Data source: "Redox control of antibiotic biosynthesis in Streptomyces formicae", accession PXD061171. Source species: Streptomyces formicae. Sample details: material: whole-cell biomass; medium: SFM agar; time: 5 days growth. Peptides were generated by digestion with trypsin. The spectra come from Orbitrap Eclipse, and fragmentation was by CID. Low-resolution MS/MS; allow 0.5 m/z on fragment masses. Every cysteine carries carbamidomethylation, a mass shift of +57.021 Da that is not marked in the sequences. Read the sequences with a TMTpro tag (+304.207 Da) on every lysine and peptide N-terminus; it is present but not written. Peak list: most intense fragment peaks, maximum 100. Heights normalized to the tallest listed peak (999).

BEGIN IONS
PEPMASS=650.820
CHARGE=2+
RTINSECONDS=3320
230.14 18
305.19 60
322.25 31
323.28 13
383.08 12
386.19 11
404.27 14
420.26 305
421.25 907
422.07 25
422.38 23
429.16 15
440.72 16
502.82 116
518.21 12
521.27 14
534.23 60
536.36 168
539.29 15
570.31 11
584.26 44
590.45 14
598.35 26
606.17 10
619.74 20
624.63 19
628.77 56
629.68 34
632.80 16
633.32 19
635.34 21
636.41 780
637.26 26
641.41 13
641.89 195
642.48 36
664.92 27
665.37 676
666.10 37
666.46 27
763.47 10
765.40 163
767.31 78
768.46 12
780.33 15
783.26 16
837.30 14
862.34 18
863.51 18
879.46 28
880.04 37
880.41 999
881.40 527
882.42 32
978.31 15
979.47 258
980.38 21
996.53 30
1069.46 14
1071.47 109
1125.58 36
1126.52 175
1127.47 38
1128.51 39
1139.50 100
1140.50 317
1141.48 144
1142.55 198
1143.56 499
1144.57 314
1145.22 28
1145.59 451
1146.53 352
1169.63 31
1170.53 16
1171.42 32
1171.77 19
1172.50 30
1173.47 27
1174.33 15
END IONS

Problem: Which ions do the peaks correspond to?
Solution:
322.25  y2
421.25  y3
536.36  y4
665.37  y5
881.40  y7
420.26  b1
636.41  b3
765.40  b4
880.41  b5
979.47  b6
1126.52  b7
305.19  y2-17
641.89  parent-18(2+)
422.07  y3 isotope
637.26  b3 isotope
882.42  y7 isotope
980.38  b6 isotope
1127.47  b7 isotope

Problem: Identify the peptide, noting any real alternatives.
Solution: DTDEDVFR, probability 99%

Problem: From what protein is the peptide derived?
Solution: DNA-directed RNA polymerase subunit beta (rpoB, A0A291QE99), residues 1134 to 1141.

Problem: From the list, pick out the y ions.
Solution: y2, y3, y4, y5 and y7.

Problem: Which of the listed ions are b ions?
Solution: b1, b3, b4, b5, b6 and b7.